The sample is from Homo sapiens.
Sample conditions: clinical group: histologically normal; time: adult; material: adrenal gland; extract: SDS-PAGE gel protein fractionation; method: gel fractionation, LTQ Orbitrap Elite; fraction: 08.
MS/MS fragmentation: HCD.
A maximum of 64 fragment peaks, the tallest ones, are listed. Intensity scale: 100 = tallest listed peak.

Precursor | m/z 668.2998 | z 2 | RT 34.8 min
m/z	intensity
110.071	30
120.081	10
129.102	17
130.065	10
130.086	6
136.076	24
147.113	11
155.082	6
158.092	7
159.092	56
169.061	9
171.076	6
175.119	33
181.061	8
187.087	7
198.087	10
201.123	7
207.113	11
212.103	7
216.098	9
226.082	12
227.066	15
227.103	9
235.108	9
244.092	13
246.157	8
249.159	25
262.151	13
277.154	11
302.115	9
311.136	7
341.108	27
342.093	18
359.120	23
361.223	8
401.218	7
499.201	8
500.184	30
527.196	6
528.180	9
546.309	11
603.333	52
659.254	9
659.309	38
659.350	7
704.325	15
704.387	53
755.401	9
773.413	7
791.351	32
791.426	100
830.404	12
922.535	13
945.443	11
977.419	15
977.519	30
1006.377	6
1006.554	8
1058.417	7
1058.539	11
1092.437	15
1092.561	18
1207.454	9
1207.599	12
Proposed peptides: {"QDDWSTGGQVSR": "99%"}
Calculated mass: 1334.5851 Da; Error: -0.0 ppm; Explained intensity: 22%; Organism: Homo sapiens; Order taken from the database: Q1-D2, W4-Q9
Ion assignments:
110.071	30	?
120.081	10	?
129.102	17	?
130.065	10	?
130.086	6	?
136.076	24	?
147.113	11	?
155.082	6	?
158.092	7	y1-NH3
159.092	56	Imm-W
169.061	9	?
171.076	6	?
175.119	33	y1
181.061	8	?
187.087	7	?
198.087	10	?
201.123	7	?
207.113	11	?
212.103	7	?
216.098	9	a2
226.082	12	b2-H2O
227.066	15	b2-NH3
227.103	9	?
235.108	9	?
244.092	13	b2
246.157	8	?
249.159	25	?
262.151	13	y2
277.154	11	?
302.115	9	?
311.136	7	?
341.108	27	b3-H2O
342.093	18	b3-NH3
359.120	23	b3
361.223	8	y3
401.218	7	?
499.201	8	?
500.184	30	?
527.196	6	?
528.180	9	?
546.309	11	?
603.333	52	?
659.254	9	?
659.309	38	?
659.350	7	?
704.325	15	?
704.387	53	?
755.401	9	?
773.413	7	?
791.351	32	?
791.426	100	?
830.404	12	?
922.535	13	?
945.443	11	?
977.419	15	?
977.519	30	?
1006.377	6	?
1006.554	8	?
1058.417	7	?
1058.539	11	?
1092.437	15	?
1092.561	18	?
1207.454	9	?
1207.599	12	?